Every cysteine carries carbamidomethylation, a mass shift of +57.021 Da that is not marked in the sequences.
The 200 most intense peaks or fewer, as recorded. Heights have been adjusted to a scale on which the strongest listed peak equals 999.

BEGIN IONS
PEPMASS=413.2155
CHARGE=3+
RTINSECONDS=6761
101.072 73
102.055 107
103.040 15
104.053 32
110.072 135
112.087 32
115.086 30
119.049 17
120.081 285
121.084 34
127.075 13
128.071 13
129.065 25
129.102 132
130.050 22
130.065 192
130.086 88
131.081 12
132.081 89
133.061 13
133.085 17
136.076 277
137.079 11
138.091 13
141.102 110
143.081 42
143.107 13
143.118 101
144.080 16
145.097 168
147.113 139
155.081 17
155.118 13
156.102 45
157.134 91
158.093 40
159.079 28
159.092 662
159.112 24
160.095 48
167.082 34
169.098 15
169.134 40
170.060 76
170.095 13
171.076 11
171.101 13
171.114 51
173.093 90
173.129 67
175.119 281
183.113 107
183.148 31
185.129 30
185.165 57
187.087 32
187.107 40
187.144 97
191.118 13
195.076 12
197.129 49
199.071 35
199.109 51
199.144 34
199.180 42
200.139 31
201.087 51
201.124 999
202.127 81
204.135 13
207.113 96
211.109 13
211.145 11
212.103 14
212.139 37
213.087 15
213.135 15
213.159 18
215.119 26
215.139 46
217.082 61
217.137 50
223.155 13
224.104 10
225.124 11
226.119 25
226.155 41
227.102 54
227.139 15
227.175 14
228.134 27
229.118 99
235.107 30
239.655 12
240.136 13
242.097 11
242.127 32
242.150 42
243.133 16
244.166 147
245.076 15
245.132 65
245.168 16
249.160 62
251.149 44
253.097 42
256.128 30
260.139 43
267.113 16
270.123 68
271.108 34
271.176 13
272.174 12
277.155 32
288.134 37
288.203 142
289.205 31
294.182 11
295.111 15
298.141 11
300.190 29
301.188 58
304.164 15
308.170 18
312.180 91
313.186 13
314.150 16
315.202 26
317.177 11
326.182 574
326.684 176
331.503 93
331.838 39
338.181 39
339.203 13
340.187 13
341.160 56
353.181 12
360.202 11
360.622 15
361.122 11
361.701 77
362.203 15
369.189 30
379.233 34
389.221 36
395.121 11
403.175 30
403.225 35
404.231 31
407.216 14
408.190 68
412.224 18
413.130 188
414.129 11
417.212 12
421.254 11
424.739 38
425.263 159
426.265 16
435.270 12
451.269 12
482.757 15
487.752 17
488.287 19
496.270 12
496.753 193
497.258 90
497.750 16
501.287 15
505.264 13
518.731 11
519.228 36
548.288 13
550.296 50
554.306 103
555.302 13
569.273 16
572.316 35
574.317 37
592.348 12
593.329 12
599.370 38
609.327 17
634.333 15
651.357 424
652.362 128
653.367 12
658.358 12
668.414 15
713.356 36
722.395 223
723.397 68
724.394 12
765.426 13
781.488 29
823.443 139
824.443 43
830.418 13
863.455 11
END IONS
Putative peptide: DLWTAPEHLR
Reliability: near certain
Modified residues: none
Molecular formula: C56H84N16O16
Backbone bonds with an ion: 8 of 9
Protein's organism: Homo sapiens
Precursor neutral mass: 1236.625 Da
Residues whose order the peaks leave open: D1-L2
Explained peaks: 102.055 (Imm-E), 110.072 (Imm-H), 112.087 (Imm-R-NH3), 141.102 (int. AP-CO), 145.097 (int. TA-CO), 155.081 (int. TA-H2O), 158.093 (y1-NH3), 159.092 (Imm-W), 160.095 (Imm-W 13C), 169.098 (int. AP), 173.093 (int. TA), 175.119 (y1), 199.109 (int. PE-CO), 201.124 (a2), 202.127 (a2 13C), 211.109 (b2-H2O), 213.135 (y3++), 223.155 (int. HL-CO), 227.102 (int. PE), 229.118 (b2), 251.149 (int. HL), 260.139 (int. WT-CO), 270.123 (int. WT-H2O), 271.176 (y2-NH3), 288.134 (int. WT), 288.203 (y2), 289.205 (y2 13C), 298.141 (int. APE), 317.177 (y5-H2O++), 326.182 (y5++), 326.684 (y5++ 13C), 361.701 (y6++), 362.203 (y6++ 13C), 407.216 (precursor-H2O+++), 425.263 (y3), 426.265 (y3 13C), 496.753 (y8-NH3++), 497.258 (y8-NH3++ 13C), 505.264 (y8++), 554.306 (y4), 569.273 (b5-H2O), 634.333 (y5-NH3), 651.357 (y5), 652.362 (y5 13C), 653.367 (y5 13C2), 722.395 (y6), 723.397 (y6 13C), 724.394 (y6 13C2), 823.443 (y7), 824.443 (y7 13C)

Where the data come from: The sample analysed here came from Homo sapiens. Sample details: material: colorectal tissue, microdissected cells (FFPE); clinical group: normal mucosa. Cleavage enzyme: trypsin. Precursors were fragmented using HCD.